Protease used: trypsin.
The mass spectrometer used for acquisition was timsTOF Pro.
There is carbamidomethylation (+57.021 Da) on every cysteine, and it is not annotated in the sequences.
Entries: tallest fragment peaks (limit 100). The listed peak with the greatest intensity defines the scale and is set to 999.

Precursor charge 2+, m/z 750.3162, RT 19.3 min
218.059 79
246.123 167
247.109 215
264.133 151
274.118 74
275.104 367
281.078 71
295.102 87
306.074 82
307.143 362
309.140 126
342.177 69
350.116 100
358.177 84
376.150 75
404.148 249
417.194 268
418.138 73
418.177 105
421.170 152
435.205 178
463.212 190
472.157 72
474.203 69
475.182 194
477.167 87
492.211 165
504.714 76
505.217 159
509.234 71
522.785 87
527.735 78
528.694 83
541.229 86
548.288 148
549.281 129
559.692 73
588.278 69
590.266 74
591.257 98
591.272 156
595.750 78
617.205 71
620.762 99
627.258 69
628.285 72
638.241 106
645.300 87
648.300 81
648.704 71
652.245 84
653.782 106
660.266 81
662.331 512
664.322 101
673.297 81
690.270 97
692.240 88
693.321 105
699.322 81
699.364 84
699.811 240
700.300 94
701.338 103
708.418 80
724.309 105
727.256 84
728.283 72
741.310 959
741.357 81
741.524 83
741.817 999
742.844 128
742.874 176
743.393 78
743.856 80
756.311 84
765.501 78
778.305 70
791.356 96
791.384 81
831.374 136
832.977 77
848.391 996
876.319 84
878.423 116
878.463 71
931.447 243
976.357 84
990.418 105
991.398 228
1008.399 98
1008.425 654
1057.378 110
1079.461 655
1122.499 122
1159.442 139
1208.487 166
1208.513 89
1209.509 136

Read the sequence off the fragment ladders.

The precursor has m/z 750.3162 and charge 2+, which gives a neutral mass of 1498.618 Da.

y ions read from the C-terminal end; the starting point is water plus a proton (19.018):
y2 307.143: +288.125 = a gap, perhaps C(+57.02) + K
y3 435.205: +128.062 = Q
y4 548.288: +113.083 = L/I
y5 662.331: +114.043 = N
y6 791.384: +129.053 = E
y7 848.391: +57.007 = G
y8 1008.425: +160.034 = C(+57.02)
y9 1079.461: +71.036 = A
y10 1208.513: +129.052 = E
From the final y ion to the full peptide (MH+): 291.11 = a gap, perhaps Q + Y

Take a proton (1.007) as the start and read the b series from the N-terminus:
b(n) 421.170: +420.163 = an open gap
b(n) 492.211: +71.041 = A
b(n) 652.245: +160.034 = C(+57.02)

The steps fix [291.11 Da]EACGENLQ[288.125 Da], where a mass stands for residues that they leave open. Leu and Ile weigh the same, so both are written L.

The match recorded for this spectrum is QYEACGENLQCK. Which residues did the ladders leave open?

291.11 Da is QY, whose residues add up to 291.122.
288.125 Da is C(cam)K, whose residues add up to 288.126.
Total: 1498.618 Da calculated, 1498.618 Da from the precursor.

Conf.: 99%
Annotation:
- precursor-NH3 2+, 741.817
- y7, 848.391
- precursor-H2O 2+, 741.310
- y9, 1079.461
- y8, 1008.425
- y5, 662.331
- b2-NH3, 275.104
- y2, 307.143
- y3-H2O, 417.194
- b3-NH3, 404.148
- y8-NH3, 991.398
- b4-NH3, 475.182
- y3, 435.205
- b4, 492.211
- b3, 421.170
- a2, 264.133
- y4, 548.288
- y7-NH3, 831.374
- y8-H2O, 990.418
- y3-NH3, 418.177
- y10, 1208.513
- b6-NH3, 692.240
- y5-NH3, 645.300
- b5, 652.245
- y6, 791.384
- int(CG), 218.059
- y10-H2O 2+, 595.750
- y8 2+, 504.714
- b2-H2O, 274.118
- int(EACG), 418.138
- b4-H2O, 474.203